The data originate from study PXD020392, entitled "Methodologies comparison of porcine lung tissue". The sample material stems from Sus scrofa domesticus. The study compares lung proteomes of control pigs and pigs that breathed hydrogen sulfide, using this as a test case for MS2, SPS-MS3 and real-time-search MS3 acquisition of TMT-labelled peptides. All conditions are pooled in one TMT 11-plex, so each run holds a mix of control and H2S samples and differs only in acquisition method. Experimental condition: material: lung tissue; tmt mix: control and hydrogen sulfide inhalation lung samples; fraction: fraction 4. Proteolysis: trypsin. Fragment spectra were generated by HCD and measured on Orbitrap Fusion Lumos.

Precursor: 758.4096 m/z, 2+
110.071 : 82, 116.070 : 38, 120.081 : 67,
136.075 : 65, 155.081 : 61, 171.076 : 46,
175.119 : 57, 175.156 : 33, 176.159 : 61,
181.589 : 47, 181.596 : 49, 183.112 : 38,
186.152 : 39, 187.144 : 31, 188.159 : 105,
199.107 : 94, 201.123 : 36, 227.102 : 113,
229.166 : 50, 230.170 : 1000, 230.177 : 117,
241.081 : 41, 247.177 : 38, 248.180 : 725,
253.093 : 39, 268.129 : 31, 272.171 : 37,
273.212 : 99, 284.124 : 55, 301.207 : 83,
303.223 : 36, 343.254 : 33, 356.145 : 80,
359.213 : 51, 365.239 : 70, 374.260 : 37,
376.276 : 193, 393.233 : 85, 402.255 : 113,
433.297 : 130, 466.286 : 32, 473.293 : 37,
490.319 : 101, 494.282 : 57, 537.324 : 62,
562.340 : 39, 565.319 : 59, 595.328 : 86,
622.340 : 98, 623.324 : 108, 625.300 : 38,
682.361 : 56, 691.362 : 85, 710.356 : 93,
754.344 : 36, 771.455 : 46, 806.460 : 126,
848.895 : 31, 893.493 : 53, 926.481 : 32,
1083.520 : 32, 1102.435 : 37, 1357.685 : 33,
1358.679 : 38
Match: (tmt)-YTESPFEGK(tmt)
Confidence in the match: 99%
Could also be: none in contention
Modified residues: a TMT 6/10/11-plex tag on the N-terminus and a TMT 6/10/11-plex tag on K9
Molecular formula: C64[13C]8H108N12[15N]2O21
Calculated monoisotopic mass: 1514.8023 Da
Explained intensity: 41%
Bond coverage: 7 of 8
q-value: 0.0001
Observed mass: 1514.805 Da
Fragment ions:
  120.081 imm(F)
  136.075 imm(Y)
  230.170 whole tag
  365.239 a_1
  376.276 y_1
  393.233 b_1
  433.297 y_2
  466.286 a_2
  494.282 b_2
  562.340 y_3
  595.328 a_3
  623.324 b_3
  682.361 a_4
  710.356 b_4
  806.460 y_5
  893.493 y_6
  1083.520 b_7